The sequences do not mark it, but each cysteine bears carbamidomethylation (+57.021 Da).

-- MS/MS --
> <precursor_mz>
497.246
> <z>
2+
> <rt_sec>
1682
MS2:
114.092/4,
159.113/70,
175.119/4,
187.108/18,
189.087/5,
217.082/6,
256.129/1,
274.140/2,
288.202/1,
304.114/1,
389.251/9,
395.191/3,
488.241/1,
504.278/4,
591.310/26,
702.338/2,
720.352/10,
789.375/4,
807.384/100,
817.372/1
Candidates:
* SVSESDTIR (prob. 99%)
Elemental formula: C39H68N12O18
Explained intensity: 98%
Bonds covered: 7 of 8
Organism: Homo sapiens
Measured neutral mass: 992.477 Da
Stretches of unproven order: S1-V2
Matched peaks:
  159.113 a2
  175.119 y1
  187.108 b2
  189.087 internal-SE-CO
  217.082 internal-SE
  256.129 b3-H2O
  274.140 b3
  288.202 y2
  304.114 internal-SES
  389.251 y3
  395.191 y7-H2O(2+)
  488.241 prec-H2O(2+)
  504.278 y4
  591.310 y5
  702.338 y6-H2O
  720.352 y6
  789.375 y7-H2O
  807.384 y7

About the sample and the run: The sample was taken from Homo sapiens. Fragmentation mode: HCD.